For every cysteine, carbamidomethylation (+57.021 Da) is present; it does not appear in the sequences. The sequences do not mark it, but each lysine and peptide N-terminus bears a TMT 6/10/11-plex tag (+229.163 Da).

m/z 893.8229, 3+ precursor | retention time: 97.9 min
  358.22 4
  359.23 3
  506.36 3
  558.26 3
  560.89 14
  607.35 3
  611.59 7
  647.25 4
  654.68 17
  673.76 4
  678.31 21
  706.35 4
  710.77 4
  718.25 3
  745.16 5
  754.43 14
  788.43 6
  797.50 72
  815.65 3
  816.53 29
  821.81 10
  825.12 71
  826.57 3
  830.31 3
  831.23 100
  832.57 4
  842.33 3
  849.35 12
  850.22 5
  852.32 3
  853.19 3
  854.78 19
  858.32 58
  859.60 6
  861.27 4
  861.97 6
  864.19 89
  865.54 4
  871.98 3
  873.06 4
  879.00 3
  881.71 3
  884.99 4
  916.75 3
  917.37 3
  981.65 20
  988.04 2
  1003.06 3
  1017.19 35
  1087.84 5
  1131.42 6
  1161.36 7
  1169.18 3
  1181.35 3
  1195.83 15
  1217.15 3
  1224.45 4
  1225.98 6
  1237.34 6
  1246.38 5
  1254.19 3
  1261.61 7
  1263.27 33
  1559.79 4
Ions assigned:
647.25 → y6
718.25 → y7 +A
1559.79 → y12
1087.84 → y16++
1161.36 → y17++ +F
506.36 → b2 +Q(deam)F
607.35 → b3 +T
706.35 → b4 +V
560.89 → b6++ +GK
981.65 → b11++
654.68 → b11+++
1017.19 → b12++ +A
1131.42 → b14++ +PM
754.43 → b14+++
1195.83 → b15++ +E
797.50 → b15+++
1246.38 → b16++ +T
831.23 → b16+++
864.19 → b17+++ +V
678.31 → a4 or b12+++
Hits:
  Q(deam)FTVGKPEKEEAPMETVA: probable
Mods: deamidation on Q1; Molecular formula: C111[13C]12H198N23[15N]3O37S; Theoretical neutral mass: 2678.4446 Da; Matched intensity: 54%; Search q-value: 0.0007; Precursor neutral mass: 2678.447 Da

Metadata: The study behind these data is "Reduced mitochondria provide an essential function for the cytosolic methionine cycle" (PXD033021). Source organism: Paratrimastix pyriformis. Experimental condition: material: cells; tmt channels: differential centrifugation subcellular fractions (LOPIT). Proteolysis: trypsin. Data were collected with CID fragmentation on Orbitrap Fusion. Low-resolution MS/MS; allow 0.5 m/z on fragment masses.